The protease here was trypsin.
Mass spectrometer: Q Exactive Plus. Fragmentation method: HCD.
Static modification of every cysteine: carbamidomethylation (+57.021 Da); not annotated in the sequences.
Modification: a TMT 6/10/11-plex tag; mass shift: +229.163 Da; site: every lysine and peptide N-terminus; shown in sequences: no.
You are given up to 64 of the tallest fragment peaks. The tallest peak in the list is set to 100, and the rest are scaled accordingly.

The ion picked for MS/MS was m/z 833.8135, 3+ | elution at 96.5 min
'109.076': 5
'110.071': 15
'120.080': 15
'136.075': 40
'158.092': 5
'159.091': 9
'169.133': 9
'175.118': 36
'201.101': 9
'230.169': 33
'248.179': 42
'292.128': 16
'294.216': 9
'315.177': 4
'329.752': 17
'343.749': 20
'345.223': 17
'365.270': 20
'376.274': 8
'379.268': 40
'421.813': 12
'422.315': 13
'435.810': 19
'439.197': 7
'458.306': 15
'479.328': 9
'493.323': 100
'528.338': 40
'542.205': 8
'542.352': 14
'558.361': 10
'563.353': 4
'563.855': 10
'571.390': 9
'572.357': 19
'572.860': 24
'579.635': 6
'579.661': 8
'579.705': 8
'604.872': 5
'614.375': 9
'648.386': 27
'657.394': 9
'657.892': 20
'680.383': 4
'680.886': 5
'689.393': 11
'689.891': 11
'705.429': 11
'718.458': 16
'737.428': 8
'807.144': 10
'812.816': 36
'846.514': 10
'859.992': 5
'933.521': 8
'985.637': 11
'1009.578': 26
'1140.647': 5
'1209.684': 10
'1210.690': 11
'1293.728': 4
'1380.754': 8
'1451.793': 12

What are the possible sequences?
#1 KVAIDASM[+15.9949]SIYQFLIAVR, 99%

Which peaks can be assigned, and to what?
493.32: b5(2+); 136.08: Imm-Y; 379.27: b3(2+); 175.12: y1; 230.17: tag ion; 1009.58: y8; 572.86: b7(2+) M+1; 343.75: b2(2+); 435.81: b4(2+); 572.36: b7(2+); 345.22: y3; 292.13: internal YQ; 718.46: y6; 458.31: y4; 120.08: Imm-F; 689.89: b9(2+) M+1; 985.64: b5; 1210.69: y10 M+1; 689.39: b9(2+); 846.51: y7; 1209.68: y10; 294.22: b1(2+); 571.39: y5; 439.20: internal YQF; 158.09: y1-NH3; 680.89: b9-H2O(2+) M+1; 563.35: b7-H2O(2+); 680.38: b9-H2O(2+)

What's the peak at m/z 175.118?
The peak at m/z 175.118 belongs to y1, i.e. the last residue (R), charge 1+.

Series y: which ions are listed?
y1, y3, y4, y5, y6, y7, y8 and y10.